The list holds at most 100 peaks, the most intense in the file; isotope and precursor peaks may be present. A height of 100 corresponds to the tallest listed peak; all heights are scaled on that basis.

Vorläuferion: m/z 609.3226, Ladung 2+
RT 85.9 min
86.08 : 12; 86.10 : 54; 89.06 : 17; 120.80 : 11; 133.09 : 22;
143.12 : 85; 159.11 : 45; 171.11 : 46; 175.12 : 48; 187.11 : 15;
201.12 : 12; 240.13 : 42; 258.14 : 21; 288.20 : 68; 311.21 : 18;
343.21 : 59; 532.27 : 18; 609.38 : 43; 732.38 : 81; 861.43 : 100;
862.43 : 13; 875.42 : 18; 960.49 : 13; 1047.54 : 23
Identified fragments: 175.12 y1 +R | 288.20 y2 +L | 532.27 y4 +ED | 732.38 y6 +SL | 861.43 y7 +E | 960.49 y8 +V | 1047.54 y9 +S | 171.11 b2 +GL | 258.14 b3 +S | 240.13 b3-18 | 143.12 a2 | 159.11 int(SV-28) | 187.11 int(SV) | 201.12 int(LS) | 86.10 immonium L/I | 862.43 y7 isotope
Ranking:
1. GLSVESLEDLR (confident)
Chemical formula: C51H88N14O20
Mass error: +0.6 ppm
Intensity explained: 77%
Backbone bonds with an ion: 7 of 10
Measured neutral mass: 1216.631 Da

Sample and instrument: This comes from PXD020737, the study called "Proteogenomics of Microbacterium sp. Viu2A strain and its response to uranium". The specimen is from Microbacterium sp. Sample details: strain: Viu2A. Proteolysis: trypsin. The instrument used was Q Exactive HF.